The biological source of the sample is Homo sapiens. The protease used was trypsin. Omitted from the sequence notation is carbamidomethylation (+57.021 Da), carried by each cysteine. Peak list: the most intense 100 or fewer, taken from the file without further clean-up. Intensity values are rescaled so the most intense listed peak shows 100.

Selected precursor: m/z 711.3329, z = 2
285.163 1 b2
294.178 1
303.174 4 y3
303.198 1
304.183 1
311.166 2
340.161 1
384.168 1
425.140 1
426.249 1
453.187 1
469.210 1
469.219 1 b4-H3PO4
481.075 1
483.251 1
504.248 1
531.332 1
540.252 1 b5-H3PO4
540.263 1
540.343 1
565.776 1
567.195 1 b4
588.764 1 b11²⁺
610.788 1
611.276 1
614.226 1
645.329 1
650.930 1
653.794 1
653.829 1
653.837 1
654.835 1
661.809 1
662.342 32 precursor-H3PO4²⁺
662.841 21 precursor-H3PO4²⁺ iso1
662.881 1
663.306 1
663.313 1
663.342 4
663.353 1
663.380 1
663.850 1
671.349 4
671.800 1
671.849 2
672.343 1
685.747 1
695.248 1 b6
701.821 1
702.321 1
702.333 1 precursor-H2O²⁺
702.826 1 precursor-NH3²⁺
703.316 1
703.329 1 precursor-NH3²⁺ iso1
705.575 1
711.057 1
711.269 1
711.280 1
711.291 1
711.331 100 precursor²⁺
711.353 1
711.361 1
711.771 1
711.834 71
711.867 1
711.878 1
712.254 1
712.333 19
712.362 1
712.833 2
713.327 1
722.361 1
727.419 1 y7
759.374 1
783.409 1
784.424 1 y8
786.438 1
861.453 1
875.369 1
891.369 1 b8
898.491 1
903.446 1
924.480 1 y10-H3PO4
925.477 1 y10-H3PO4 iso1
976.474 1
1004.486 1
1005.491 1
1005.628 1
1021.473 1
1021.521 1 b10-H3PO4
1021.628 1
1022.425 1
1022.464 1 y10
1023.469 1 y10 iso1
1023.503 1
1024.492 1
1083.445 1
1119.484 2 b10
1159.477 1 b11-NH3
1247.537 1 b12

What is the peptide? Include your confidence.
{"RQDS[Phospho]AGPVLDGAR": "near certain, 99%"}

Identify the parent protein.
Cingulin-like protein 1 (CGNL1, Q0VF96), residues 280 to 292.